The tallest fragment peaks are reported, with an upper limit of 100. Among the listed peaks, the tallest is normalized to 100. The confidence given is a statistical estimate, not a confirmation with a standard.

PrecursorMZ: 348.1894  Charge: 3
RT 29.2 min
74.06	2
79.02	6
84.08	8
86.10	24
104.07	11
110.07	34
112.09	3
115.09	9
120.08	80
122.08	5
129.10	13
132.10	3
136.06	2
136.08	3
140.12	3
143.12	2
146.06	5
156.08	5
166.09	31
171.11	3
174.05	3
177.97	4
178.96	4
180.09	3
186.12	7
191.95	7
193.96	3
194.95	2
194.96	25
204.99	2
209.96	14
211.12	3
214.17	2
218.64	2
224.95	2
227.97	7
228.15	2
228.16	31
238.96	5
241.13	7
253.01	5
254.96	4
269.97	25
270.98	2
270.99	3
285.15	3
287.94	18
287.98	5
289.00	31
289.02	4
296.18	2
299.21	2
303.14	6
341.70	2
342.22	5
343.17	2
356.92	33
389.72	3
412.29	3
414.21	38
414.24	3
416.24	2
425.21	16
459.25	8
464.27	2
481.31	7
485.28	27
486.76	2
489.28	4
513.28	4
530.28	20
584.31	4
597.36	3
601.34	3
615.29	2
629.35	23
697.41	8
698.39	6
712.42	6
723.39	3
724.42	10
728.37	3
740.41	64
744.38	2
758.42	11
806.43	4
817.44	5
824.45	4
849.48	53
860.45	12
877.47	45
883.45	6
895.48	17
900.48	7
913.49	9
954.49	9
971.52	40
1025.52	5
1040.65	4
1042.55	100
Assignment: AARDVARHF (confidence 99%)
Chemical formula: C45H71N17O12
Theoretical neutral mass: 1041.5468 Da
Explained intensity: 56%
Source protein: Phospholipase D1 (PLD1, Q13393)
Position in protein: 689-697
Measured neutral mass: 1041.546 Da
Peak assignments: imm. H 110.07, imm. R-NH3 112.09, a2 115.09, imm. F 120.08, y1 166.09, y2 303.14, internal ARD 343.17, b4 414.21, y3 459.25, internal VARH 464.27, a5 485.28, b5 513.28, y4 530.28, b6 584.31, y5 629.35, a7 712.42, b7-NH3 723.39, b7 740.41, y6 744.38, a8 849.48, b8-NH3 860.45, b8 877.47, y7-NH3 883.45, y7 900.48, y8-NH3 954.49, y8 971.52, precursor 1042.55

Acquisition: Species in the dataset: Homo sapiens and Human immunodeficiency virus 1. Recorded for this sample: strain: CD4.221-C*12:02; material: B lymphoblastoid cells; treatment: HIV-1 NL4-3 infection; genotype: virus wild type; time: 3 days post infection; extract: HLA class I peptides (W6/32 immunoprecipitation); fraction: odd fraction pool. Sample preparation did not include digestion with a protease. Data were collected on Q Exactive HF.